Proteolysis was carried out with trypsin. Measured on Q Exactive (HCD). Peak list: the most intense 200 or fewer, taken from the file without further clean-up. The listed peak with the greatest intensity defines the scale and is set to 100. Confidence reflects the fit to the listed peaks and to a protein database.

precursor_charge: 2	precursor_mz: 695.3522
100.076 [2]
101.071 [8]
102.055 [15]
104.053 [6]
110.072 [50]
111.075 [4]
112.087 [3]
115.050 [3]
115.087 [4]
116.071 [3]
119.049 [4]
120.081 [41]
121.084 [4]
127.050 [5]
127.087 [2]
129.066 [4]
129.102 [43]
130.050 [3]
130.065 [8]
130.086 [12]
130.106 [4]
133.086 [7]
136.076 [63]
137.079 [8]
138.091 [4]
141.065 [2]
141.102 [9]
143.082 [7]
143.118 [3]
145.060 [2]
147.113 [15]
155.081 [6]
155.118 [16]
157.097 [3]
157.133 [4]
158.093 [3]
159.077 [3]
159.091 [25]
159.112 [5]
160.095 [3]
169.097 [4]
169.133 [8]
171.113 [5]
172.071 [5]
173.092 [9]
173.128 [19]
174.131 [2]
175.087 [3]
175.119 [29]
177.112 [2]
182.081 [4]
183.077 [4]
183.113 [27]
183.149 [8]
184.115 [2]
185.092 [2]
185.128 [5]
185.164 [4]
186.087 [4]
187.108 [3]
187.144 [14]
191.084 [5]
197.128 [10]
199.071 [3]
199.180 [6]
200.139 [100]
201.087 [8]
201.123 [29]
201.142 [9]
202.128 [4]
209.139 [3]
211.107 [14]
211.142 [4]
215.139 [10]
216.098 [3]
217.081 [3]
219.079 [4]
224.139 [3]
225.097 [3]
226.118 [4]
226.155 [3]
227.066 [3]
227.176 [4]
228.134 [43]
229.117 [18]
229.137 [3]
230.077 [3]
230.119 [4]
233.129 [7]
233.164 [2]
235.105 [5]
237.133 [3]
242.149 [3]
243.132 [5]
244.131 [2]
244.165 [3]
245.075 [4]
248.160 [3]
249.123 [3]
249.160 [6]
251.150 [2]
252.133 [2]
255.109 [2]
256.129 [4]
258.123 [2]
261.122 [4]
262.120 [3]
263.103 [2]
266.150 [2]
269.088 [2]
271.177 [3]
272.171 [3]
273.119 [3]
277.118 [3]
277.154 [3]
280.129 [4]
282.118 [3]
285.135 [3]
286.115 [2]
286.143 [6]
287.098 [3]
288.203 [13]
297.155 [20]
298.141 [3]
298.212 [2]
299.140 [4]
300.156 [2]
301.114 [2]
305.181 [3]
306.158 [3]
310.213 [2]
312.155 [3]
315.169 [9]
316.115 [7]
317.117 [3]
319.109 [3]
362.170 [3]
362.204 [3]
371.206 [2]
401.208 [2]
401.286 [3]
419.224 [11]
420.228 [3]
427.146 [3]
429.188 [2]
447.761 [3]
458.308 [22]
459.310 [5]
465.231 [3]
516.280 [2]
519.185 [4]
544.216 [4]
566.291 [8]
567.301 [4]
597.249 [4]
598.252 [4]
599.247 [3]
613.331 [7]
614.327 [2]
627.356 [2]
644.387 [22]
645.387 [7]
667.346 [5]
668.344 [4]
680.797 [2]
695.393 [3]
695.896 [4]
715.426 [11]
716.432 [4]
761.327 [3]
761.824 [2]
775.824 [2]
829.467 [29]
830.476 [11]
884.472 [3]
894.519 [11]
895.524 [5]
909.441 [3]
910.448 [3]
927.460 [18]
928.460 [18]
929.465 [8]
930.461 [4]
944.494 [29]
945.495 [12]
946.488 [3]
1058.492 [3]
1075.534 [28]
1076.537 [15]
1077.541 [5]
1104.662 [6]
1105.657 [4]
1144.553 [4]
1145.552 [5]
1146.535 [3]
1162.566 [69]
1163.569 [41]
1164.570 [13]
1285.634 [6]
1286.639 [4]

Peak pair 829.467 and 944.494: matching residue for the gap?
The distance between the peaks is 115.027, which fits the residue mass of aspartate (D), 115.027.

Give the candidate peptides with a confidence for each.
NLSMDNAWGILR
Confidence: very high, 99%

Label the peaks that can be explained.
a2 (200.139) | y10 (1162.566) | b2 (228.134) | y10+i (1163.569) | y1 (175.119) | int. LS (201.123) | y7 (829.467) | y8 (944.494) | y9 (1075.534) | int. LS-H2O (183.113) | Imm-W (159.091) | y4 (458.308) | y5 (644.387) | b3-H2O (297.155) | int. LS-CO (173.128) | y8-NH3+i (928.460) | y8-NH3 (927.460) | y9+i (1076.537) | b2-NH3 (211.107) | y2 (288.203) | y10+2i (1164.570) | y8+i (945.495) | y7+i (830.476) | y6 (715.426) | a2+i (201.142) | b3 (315.169) | y8-NH3+2i (929.465) | y5+i (645.387) | Imm-M (104.053) | int. IL-CO (199.180) | y10-H2O+i (1145.552) | int. GI (171.113) | int. SM-CO (191.084) | y9+2i (1077.541) | y4+i (459.310) | int. IL (227.176) | y6+i (716.432) | y10-H2O (1144.553) | y8-NH3+3i (930.461) | int. LS+i (202.128) | int. SM (219.079) | int. NA (186.087) | b2+i (229.137) | int. GI-CO (143.118) | int. DN (230.077) | y1-NH3 (158.093) | b3-NH3 (298.141) | Imm-W+i (160.095) | y3 (401.286) | y2-NH3 (271.177) | Imm-R-NH3 (112.087) | int. NAWG (429.188) | y5-NH3 (627.356) | int. LS-CO+i (174.131) | int. AW (258.123) | int. LS-H2O+i (184.115) | int. DNA (301.114)

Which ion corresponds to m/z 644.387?
The peak at m/z 644.387 is y5: the last 5 residues (WGILR), charge 1+.

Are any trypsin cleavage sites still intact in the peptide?
Count: 0.

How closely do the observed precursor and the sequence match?
Theory gives m/z 695.3508; the error is then +2.0 ppm.

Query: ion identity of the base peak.
The peak at m/z 200.139 is a2: the first 2 residues (NL), charge 1+, minus CO.